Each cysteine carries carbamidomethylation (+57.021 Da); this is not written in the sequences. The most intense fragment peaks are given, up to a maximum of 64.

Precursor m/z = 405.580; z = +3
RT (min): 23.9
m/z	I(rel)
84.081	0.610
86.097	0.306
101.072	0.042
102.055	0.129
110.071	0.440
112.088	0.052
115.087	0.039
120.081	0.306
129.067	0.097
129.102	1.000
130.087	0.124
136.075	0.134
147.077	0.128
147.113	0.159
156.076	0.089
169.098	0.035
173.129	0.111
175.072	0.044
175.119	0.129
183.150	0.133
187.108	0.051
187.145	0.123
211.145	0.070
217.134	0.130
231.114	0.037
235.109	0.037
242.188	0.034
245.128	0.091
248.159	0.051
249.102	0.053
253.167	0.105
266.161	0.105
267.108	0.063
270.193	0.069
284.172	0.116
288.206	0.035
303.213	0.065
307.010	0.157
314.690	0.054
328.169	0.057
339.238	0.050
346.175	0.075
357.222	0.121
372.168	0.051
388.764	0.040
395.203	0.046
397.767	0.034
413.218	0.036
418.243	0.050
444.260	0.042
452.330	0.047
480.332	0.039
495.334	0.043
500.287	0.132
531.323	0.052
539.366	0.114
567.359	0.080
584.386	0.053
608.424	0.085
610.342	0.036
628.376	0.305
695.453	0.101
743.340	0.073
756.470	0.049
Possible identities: {"PFTIKPLDRK": "99%"}
Modified residues: none
Explained intensity: 47%
Bond coverage: 8 of 9
Taxon: Mus musculus
Order taken from the database: P1-F2
Assignments: 84.081 imm K-NH3, 86.097 imm L/I, 112.088 imm R-NH3, 120.081 imm F, 129.102 y1-H2O, 130.087 y1-NH3, 147.113 y1, 217.134 a2, 245.128 b2, 303.213 y2, 314.690 y5^2, 339.238 internal IKP, 346.175 b3, 418.243 y3, 531.323 y4, 628.376 y5, 756.470 y6

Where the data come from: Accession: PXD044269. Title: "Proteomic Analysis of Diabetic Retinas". The origin of the sample is Mus musculus. The study asks how diabetes changes the retinal proteome and O-glycoproteome in mice. Retinas from streptozotocin-induced diabetic and vehicle-treated control mice were taken 12 weeks after injection and analysed by global GeLC-MS/MS proteomics, with a separate O-glycan enriched workflow. The sample: strain: C57BL/6J; material: retina; extract: global proteome (no glycan enrichment). Protease: trypsin. Instrument: LTQ Orbitrap Velos (fragmentation by HCD).